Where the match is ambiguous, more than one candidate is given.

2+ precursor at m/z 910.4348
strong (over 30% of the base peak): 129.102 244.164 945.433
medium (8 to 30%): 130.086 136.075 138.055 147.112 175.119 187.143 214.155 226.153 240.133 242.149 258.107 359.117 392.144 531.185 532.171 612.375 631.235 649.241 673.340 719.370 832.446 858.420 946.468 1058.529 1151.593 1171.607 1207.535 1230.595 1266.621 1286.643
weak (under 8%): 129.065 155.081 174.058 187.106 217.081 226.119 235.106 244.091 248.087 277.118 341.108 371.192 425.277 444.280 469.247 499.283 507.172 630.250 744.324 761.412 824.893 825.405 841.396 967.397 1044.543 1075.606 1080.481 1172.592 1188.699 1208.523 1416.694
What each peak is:
147.112 y1 +K
469.247 y4 +NAH
673.340 y6 +GF
858.420 y8 +GQ
1058.529 y10 +LS
1171.607 y11 +L
1286.643 y12 +D
258.107 b3 +AAD
649.241 b6 +FED
129.102 y1-H2O
130.086 y1-NH3
841.396 y8-NH3
631.235 b6-H2O
744.324 b7-H2O
392.144 internal DFE
507.172 internal DFED
Top candidate: AADFEDLLSGQGFNAHK
P(correct): 99%
Also possible: n/a
PTMs: none; Formula: C80H118N22O27; Calculated monoisotopic mass: 1818.8537 Da; Matched intensity: 31%; Neutral mass: 1818.855 Da

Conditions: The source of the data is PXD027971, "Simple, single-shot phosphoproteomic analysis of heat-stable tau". The study's record names Macaca mulatta and Rattus norvegicus. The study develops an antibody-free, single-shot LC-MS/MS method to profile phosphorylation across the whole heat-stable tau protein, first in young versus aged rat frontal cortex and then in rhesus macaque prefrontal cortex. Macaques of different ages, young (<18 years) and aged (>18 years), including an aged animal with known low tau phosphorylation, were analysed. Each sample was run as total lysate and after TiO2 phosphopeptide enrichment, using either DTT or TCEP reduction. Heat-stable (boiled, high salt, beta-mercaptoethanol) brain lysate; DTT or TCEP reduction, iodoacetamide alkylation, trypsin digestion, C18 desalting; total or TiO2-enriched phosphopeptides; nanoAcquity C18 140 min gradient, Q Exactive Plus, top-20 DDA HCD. Conditions of this sample: material: dorsolateral prefrontal cortex; time: 25.3 years of age; age group: aged; extract: heat-stable fraction, total lysate (unenriched). For digestion, trypsin was used.